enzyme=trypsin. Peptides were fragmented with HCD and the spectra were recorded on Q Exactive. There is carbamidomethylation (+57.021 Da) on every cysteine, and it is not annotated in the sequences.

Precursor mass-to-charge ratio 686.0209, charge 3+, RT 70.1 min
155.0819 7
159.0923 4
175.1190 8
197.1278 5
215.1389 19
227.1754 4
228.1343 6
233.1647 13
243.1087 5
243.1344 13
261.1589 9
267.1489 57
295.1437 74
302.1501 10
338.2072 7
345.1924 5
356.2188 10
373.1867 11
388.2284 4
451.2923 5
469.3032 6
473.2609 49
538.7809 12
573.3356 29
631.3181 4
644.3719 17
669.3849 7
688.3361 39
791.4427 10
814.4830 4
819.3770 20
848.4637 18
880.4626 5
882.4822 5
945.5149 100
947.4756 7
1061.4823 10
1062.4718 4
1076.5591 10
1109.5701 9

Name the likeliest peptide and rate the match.
1) EILLVQDALNQMGNENVR (firm, 99%)

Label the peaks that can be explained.
- y1 +R, 175.12
- y3 +NV, 388.23
- y5 +NE, 631.32
- y6 +G, 688.34
- y7 +M, 819.38
- y9 +NQ, 1061.48
- b2 +EI, 243.13
- b3 +L, 356.22
- b4 +L, 469.30
- b3-18, 338.21
- b4-18, 451.29
- a2, 215.14

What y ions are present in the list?
y1, y3, y5, y6, y7 and y9.